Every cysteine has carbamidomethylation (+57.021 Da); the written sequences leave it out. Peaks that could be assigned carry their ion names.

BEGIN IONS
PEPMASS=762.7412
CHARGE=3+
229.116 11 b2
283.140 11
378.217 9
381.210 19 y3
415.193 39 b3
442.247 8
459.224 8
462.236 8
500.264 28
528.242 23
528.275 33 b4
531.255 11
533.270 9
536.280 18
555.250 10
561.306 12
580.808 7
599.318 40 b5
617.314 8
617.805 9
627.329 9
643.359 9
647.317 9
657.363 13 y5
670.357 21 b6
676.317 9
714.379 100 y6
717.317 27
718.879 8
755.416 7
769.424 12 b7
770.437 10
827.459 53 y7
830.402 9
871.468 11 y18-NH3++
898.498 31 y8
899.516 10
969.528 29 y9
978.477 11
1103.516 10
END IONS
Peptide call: VEWIAAVTFAAGTAALGYLAYK, probability 99%
Modifications: none
Chemical formula: C110H164N24O29
Matched intensity: 57%
Bonds covered: 12 of 21
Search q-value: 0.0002
Protein: CDGSH iron-sulfur domain-containing protein 1 (Cisd1, B0K020)
Residues: 11-32
Order not shown by the fragments: V1-E2, T8-T13, Y18-L19, A20-K22

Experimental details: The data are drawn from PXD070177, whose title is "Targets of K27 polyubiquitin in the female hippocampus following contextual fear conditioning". Sample organism: Rattus norvegicus. The sample: strain: Sprague-Dawley; material: dorsal hippocampus CA1; extract: K27 polyubiquitin immunoprecipitation; sex: female. Digest: trypsin. Acquisition instrument: Bruker Daltonics timsTOF series.